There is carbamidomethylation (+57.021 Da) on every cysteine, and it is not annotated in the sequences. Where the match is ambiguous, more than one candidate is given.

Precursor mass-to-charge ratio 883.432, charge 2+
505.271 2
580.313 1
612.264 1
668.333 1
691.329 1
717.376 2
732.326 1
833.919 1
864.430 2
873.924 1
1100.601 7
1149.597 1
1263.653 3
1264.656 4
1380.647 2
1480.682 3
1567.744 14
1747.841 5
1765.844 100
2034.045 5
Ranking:
* VVSTN(deam)DDGLFHYEIR (tentative, 45%)
* VVSTNDDGLFHYEIR picked at isotope +1 (doubtful, 25%)
Observed mass: 1764.849 Da
Ions assigned, assuming the first: 580.313: y4; 717.376: y5; 732.326: y12-17(2+); 864.430: y6; 1480.682: y12; 1765.844: parent

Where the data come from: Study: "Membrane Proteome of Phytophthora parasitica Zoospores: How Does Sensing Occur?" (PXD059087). The sample was obtained from Phytophthora nicotianae. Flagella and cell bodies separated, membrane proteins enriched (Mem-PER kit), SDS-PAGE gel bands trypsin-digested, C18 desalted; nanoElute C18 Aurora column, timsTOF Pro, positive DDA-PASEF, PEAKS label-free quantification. Conditions of this sample: material: zoospore flagella membrane fraction; time: zoospore stage; medium: V8 liquid medium, then 2% water agar for 7 days, zoospores released in water; extract: membrane-enriched (Mem-PER), SDS-PAGE gel band in-gel tryptic digest. Enzyme used for proteolysis: trypsin. Instrument for these spectra: timsTOF Pro.